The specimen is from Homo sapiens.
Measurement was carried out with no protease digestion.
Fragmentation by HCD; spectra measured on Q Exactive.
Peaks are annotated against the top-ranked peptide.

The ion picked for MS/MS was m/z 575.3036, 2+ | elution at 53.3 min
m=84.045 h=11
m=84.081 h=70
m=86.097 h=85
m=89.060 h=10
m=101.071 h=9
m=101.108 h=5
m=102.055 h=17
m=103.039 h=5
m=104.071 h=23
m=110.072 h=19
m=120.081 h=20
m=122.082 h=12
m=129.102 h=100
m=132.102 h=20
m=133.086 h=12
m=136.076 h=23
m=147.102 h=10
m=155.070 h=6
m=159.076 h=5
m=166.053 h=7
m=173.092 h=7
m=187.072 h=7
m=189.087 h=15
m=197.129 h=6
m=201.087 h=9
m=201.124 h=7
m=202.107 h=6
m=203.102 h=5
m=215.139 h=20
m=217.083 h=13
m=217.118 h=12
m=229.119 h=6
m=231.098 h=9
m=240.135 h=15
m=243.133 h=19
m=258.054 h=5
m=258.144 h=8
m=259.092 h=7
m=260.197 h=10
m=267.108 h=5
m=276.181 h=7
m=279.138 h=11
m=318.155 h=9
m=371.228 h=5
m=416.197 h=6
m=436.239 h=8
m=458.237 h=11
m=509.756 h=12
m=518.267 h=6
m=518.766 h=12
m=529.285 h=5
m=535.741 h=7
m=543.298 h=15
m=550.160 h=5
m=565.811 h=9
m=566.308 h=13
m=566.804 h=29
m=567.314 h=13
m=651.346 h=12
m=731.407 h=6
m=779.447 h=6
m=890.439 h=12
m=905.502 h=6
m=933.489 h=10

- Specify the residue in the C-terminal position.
  L/I = leucine or isoleucine.

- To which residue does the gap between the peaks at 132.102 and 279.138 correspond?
  For a gap of 147.036, the match is methionine (M) with oxidation, with residue mass 147.035.

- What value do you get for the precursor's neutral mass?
  1148.593 Da, calculated as (m/z − 1.00728) × 2.

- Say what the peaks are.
  E-18 immonium = 84.045; K-17 immonium = 84.081; L/I immonium = 86.097; a1 = 101.108; E immonium = 102.055; H immonium = 110.072; y1 = 132.102; Y immonium = 136.076; y2-64 = 215.139; b2-18 = 240.135; b2 = 258.144; y2 = 279.138; y3 = 416.197; b7^2+ = 436.239; b8^2+ = 509.756; y4 = 529.285

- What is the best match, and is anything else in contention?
  KESYILHM[+15.9949]I [almost certain]

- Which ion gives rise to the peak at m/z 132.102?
  m/z 132.102 represents y1, namely the last residue (I), charge 1+.

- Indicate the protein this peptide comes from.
  Phospholipase ABHD3 (ABHD3, Q8WU67), residues 153 to 161.

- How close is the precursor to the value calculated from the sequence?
  Error +2.3 ppm vs. calculated m/z 575.3023.